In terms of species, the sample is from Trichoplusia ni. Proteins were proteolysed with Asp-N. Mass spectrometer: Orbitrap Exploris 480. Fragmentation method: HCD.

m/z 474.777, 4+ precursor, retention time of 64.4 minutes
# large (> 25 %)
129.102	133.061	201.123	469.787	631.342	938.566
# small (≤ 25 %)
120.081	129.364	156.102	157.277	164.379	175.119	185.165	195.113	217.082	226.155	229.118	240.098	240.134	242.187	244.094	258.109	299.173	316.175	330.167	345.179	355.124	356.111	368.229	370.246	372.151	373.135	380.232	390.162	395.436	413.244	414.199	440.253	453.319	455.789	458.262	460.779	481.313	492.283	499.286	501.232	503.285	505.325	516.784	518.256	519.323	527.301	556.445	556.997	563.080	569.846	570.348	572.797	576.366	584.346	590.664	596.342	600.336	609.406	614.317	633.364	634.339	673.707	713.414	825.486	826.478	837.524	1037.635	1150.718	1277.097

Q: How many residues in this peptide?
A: A total of 17 residues.

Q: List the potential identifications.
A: DIPKAAIKTDIVLKQEN - 99%

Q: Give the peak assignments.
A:
ion	m/z
a(2)	201.123
y(5)	631.342
b(9)^2+	469.787
y(1)	133.061
b(9)	938.566
b(10)^2+	527.301
int(PKAAI)	481.313
y(7)-H2O^2+	413.244
y(4)	518.256
b(2)	229.118
int(PK)	226.155
y(3)-H2O	372.151
int(PKAA)	368.229
y(5)-NH3	614.317
int(IK)	242.187
y(7)-H2O	825.486
int(LKQ)	370.246
y(3)	390.162
int(TD)	217.082
y(3)-NH3	373.135
int(QE)	258.109
int(LKQE)	499.286
int(IKTD)	458.262
int(TDI)	330.167
y(4)-NH3	501.232
b(6)	596.342
b(9)-H2O^2+	460.779
int(QE-H2O)	240.098
int(PKAAIK)	609.406
y(5)^2+	316.175
b(8)	837.524
y(2)-H2O	244.094
int(KTD)	345.179

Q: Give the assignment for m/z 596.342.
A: m/z: 596.342 | Ion: b(6) | Description: the first 6 residues (DIPKAA), charge 1+

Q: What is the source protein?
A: Pre-mRNA-processing factor 39 isoform X1 (LOC113504863, A0A7E5WSK8), residues 226 to 242.

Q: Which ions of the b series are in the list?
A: b2, b6, b8, b9 and b10.